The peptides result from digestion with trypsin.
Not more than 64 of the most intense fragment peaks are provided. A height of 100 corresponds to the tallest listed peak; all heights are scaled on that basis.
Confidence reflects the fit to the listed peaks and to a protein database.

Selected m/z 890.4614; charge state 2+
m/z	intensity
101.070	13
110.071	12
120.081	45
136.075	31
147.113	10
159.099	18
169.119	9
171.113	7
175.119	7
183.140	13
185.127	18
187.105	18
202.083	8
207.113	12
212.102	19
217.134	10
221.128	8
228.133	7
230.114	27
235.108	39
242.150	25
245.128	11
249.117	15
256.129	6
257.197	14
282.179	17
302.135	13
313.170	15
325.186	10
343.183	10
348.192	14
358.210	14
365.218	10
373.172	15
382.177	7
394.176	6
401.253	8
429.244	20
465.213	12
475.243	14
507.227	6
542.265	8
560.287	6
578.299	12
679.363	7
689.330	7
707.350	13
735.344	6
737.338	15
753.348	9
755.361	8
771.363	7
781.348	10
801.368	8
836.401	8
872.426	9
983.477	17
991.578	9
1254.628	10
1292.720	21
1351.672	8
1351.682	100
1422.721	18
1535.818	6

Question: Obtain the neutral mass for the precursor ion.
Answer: 1778.908 Da, where the mass equals 2 times (m/z − 1.00728).

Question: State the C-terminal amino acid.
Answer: It is arginine (R).

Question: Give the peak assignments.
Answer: imm. F at 120.081, y1 at 175.119, a2 at 217.134, b2 at 245.128, int PGT at 256.129, int PLA at 282.179, b3 at 358.210, a4 at 401.253, b4 at 429.244, y3 at 475.243, y5 at 737.338, y6 at 836.401, y7 at 983.477, y10 at 1254.628, y11 at 1351.682, y12 at 1422.721, y13 at 1535.818

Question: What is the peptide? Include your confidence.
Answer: FPLAPGTIFVFDNWR, 99%

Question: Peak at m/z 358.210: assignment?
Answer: m/z: 358.210 | Ion: b3 | Description: the first 3 residues (FPL), charge 1+

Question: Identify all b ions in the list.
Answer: b2, b3 and b4.

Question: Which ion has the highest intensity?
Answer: That's y11 at m/z 1351.682, in other words the last 11 residues (PGTIFVFDNWR), charge 1+.

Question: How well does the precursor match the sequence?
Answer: Theory gives m/z 890.4645; the error is then -3.5 ppm.